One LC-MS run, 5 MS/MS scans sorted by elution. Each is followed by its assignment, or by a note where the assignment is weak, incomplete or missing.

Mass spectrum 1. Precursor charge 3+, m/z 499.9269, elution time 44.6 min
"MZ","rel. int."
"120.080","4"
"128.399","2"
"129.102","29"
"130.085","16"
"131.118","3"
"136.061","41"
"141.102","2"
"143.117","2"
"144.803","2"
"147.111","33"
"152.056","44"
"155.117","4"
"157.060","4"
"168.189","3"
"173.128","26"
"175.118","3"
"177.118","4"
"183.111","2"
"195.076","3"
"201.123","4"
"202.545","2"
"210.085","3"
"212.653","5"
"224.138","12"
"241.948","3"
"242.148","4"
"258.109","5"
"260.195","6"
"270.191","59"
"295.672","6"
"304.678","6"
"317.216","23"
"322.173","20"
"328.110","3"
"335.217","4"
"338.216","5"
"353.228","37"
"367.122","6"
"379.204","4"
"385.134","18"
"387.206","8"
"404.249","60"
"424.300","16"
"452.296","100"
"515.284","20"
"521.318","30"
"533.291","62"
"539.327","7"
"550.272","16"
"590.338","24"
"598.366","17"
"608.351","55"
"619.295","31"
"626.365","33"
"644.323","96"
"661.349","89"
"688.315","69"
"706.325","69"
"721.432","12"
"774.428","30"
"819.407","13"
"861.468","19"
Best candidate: RLT[Phospho]VSSLQESGLK (confidence 0.99)
Calculated mass: 1496.7600 Da
Error: -0.7 ppm
Bonds covered: 10 of 12
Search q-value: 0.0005
Protein: Filamin-A (FLNA, P21333)
Order not shown by the fragments: R1-L2, T3-V4
Labelled peaks: 452.30 is b4-H3PO4 | 644.32 is y6-NH3 | 661.35 is y6 | 706.33 is b6-H2O | 533.29 is y5 | 404.25 is y4 | 270.19 is b2 | 353.23 is b3-H3PO4 | 626.37 is b6-H3PO4 | 147.11 is y1 | 619.30 is b5-H2O | 774.43 is y7 | 129.10 is y1-H2O | 173.13 is int(SL-CO) | 317.22 is y3 | 322.17 is y6-H2O^2+ | 515.28 is y5-H2O | 861.47 is y8 | 550.27 is b4 | 130.09 is y1-NH3 | 819.41 is b7-H2O | 539.33 is b5-H3PO4 | 260.20 is y2 | 258.11 is int(QE) | 379.20 is y7-NH3^2+ | 177.12 is b3-H3PO4^2+ | 201.12 is int(SL) | 242.15 is int(LQ) | 183.11 is int(SL-H2O)

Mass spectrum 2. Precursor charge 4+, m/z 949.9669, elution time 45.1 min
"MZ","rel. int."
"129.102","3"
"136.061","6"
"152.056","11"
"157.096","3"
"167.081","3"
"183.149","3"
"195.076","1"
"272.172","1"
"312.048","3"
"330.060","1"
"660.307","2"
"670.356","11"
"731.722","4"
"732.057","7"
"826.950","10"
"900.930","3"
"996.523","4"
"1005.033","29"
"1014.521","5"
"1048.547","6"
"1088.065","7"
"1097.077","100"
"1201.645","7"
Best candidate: IAKT[Phospho]PS[Phospho]PPEEPSPLPSPTASPNHTLAPASPAPARPR (confidence 0.30) or IAKT[Phospho]PSPPEEPS[Phospho]PLPSPTASPNHTLAPASPAPARPR (confidence 0.15) or IAKTPS[Phospho]PPEEPS[Phospho]PLPSPTASPNHTLAPASPAPARPR (confidence 0.10)
The site of the modification is ambiguous.
Labelled peaks (best match): 1097.08 is y22^2+ | 1005.03 is y20^2+ | 670.36 is y20^3+ | 826.95 is y16^2+ | 1088.07 is y22-H2O^2+ | 732.06 is y22^3+ isotope | 1048.55 is y21^2+ | 996.52 is y20-NH3^2+ | 731.72 is y22^3+ | 660.31 is b6-H3PO4 | 272.17 is y2

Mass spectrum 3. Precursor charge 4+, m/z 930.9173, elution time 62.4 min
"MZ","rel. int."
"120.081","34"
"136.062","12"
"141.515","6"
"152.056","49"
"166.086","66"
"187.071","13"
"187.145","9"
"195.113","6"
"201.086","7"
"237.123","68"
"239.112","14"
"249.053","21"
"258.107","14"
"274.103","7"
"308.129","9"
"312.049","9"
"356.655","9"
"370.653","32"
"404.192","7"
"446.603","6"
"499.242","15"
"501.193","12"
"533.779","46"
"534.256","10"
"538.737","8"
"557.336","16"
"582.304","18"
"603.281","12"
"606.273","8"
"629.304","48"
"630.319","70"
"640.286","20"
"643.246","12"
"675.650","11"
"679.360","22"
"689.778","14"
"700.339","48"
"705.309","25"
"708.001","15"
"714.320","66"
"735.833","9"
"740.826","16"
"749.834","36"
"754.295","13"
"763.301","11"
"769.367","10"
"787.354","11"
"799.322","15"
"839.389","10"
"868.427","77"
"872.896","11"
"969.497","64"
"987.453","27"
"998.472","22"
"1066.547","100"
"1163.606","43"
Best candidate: unidentified

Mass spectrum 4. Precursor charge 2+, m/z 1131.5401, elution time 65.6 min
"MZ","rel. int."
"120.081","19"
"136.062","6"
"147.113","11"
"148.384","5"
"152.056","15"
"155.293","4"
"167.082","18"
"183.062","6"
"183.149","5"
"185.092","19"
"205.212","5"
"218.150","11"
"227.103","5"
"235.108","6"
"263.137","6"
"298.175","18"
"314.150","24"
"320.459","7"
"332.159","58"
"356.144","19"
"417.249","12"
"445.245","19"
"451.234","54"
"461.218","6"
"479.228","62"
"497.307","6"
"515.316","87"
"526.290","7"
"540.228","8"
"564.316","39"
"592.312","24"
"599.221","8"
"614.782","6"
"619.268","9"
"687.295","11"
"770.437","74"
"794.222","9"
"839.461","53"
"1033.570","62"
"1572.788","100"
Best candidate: IPSFFPSPEEPPS[Phospho]PSAPSIAK (confidence 0.80) or IPSFFPS[Phospho]PEEPPSPSAPSIAK (confidence 0.10)
The site of the modification is ambiguous.
Protein: A-kinase anchor protein 13 (AKAP13, Q12802)
Labelled peaks (best match): 1572.79 is y16-H3PO4 | 515.32 is y5 | 770.44 is y8 | 479.23 is int(PSFF) | 1033.57 is y11-H3PO4 | 332.16 is int(PSF) | 839.46 is y9-H3PO4 | 564.32 is a5 | 592.31 is b5 | 314.15 is int(PSF-H2O) | 120.08 is Imm-F | 185.09 is int(PS) | 445.25 is b4 | 356.14 is int(PEE) | 167.08 is int(PS-H2O) | 298.18 is b3 | 417.25 is a4 | 147.11 is y1 | 218.15 is y2 | 540.23 is int(PSPEE) | 235.11 is int(SF) | 497.31 is y5-H2O | 227.10 is int(PE) | 183.15 is a2

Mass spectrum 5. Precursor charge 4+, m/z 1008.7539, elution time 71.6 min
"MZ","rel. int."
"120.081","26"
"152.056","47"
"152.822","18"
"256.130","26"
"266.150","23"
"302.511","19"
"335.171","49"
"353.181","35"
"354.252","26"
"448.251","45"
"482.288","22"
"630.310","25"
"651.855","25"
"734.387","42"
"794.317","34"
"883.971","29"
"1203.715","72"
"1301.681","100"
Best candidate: SPASSSLPAFLPTTHS[Phospho]PPGPQQPPASLPGLTAQPLLS[Phospho]PK (confidence 0.45) or SPASSSLPAFLPT[Phospho]THSPPGPQQPPASLPGLTAQPLLS[Phospho]PK (confidence 0.05) or SPASSSLPAFLPTT[Phospho]HSPPGPQQPPASLPGLTAQPLLS[Phospho]PK (confidence 0.05)
The site of the modification is ambiguous.
Labelled peaks (best match): 1301.68 is y12 | 1203.72 is y12-H3PO4 | 734.39 is y6 | 353.18 is int(PPAS) | 883.97 is y17^2+ | 120.08 is Imm-F | 256.13 is b3 | 630.31 is b7 | 266.15 is int(PPA)

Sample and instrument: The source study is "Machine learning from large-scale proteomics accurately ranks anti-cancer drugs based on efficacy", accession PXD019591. This one is from Homo sapiens. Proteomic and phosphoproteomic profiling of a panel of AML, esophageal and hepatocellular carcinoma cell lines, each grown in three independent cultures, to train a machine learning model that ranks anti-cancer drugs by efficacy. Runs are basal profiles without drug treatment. Sample conditions: material: cancer cell line. Digestion protease: trypsin. MS used: Q Exactive Plus.